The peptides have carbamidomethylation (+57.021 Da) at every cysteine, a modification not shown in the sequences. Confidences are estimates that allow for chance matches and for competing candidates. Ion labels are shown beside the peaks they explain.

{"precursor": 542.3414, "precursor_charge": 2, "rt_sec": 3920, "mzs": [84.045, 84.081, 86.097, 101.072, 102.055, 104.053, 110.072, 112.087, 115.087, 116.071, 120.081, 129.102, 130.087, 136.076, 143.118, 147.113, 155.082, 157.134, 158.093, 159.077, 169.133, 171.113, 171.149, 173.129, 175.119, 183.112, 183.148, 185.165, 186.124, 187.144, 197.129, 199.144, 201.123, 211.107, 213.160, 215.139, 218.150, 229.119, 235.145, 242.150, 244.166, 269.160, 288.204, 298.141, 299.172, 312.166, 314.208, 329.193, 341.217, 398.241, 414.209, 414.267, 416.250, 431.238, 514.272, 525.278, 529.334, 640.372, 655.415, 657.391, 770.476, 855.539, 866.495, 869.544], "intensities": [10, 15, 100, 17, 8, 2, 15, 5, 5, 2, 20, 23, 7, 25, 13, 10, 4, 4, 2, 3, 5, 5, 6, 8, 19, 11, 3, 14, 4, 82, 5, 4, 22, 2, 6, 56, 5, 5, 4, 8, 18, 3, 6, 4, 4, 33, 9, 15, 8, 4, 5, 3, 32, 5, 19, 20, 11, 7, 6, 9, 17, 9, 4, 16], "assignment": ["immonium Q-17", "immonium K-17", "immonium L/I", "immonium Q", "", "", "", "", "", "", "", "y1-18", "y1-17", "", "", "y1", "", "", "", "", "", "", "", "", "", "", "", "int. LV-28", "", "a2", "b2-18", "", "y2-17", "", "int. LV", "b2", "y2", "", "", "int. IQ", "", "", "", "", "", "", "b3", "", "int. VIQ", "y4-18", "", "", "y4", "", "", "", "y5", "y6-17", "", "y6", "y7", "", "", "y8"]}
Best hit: TLVIQLPTAK
Assignment confidence: 99%
Chemical formula: C50H90N12O14 | Monoisotopic mass: 1082.6699 Da | Precursor mass error: -1.6 ppm | Explained intensity: 59% | Cleavages seen: 7 of 9 | Organism: Myxococcus xanthus | Neutral mass: 1082.668 Da | Stretches of unproven order: T1-L2, P7-T8

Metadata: Species of origin: Myxococcus xanthus DK 1622. Experimental condition: strain: DK1622 derivative. Enzyme used for proteolysis: trypsin. Instrument of acquisition: Q Exactive.